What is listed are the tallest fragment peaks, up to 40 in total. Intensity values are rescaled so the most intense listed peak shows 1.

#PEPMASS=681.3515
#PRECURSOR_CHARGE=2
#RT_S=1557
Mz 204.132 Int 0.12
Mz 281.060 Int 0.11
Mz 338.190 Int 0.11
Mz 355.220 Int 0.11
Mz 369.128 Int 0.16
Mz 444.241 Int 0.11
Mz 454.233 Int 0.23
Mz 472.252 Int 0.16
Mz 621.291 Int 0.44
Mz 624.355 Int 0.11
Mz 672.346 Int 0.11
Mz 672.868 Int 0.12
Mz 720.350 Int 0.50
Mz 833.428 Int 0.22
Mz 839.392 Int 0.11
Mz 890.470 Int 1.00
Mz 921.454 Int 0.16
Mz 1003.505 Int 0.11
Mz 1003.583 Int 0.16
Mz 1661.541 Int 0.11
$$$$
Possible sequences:
1) AGETLGIVGESGSGK (0.45)
2) AGETLGLVGESGSGK (0.45)
Assignments for the leading candidate: 890.470 y10, 720.350 y8, 621.291 y7, 454.233 b5-H2O, 833.428 y9, 204.132 y2, 672.346 p-H2O^2+

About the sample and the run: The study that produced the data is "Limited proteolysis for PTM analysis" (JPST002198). Digest: trypsin. Instrument of acquisition: TripleTOF 5600.